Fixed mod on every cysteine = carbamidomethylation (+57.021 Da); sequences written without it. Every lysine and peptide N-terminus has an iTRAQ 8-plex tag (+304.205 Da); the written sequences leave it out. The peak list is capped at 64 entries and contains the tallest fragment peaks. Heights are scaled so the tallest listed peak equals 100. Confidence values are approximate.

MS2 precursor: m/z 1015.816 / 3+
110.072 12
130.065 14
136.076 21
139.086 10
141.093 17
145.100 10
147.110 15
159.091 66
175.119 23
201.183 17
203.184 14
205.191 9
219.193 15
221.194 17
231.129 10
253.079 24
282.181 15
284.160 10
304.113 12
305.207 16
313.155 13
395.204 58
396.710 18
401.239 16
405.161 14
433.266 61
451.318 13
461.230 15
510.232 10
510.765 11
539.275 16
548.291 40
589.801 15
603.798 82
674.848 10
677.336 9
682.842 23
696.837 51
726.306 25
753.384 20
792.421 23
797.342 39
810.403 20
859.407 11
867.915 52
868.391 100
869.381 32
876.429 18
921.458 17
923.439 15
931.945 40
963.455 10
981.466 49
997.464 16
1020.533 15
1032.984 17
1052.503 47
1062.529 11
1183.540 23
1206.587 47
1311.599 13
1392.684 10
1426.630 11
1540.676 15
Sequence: RESDEVGEWLNDQMAIAASEDYGR 99%
Modifications: only the fixed ones; Monoisotopic mass: 3044.4088 Da; Cleavages seen: 17 of 23; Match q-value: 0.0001
Peak labels:
immonium Y: 136.076
immonium W: 159.091
y1: 175.119
y3: 395.204
b4²⁺: 396.710
b5²⁺: 461.230
y4: 510.232
b6²⁺: 510.765
b7²⁺: 539.275
b8²⁺: 603.798
b9²⁺: 696.837
y6: 726.306
b10²⁺: 753.384
b4: 792.421
y7: 797.342
b11²⁺: 810.403
b12-NH3²⁺: 859.407
b12²⁺: 867.915
b5: 921.458
b13-NH3²⁺: 923.439
b13²⁺: 931.945
y9-H2O: 963.455
y9: 981.466
b14²⁺: 997.464
b6: 1020.533
b15²⁺: 1032.984
y10: 1052.503
y11: 1183.540
b8: 1206.587
y12: 1311.599
b9: 1392.684
y13: 1426.630
y14: 1540.676

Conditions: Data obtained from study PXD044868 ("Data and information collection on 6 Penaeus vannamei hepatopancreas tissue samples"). The sample was sourced from Penaeus vannamei. Conditions of this sample: material: hepatopancreas; treatment: white spot syndrome virus infection; time: 12 h post infection. Protease for the digest: trypsin. Acquired on Q Exactive HF.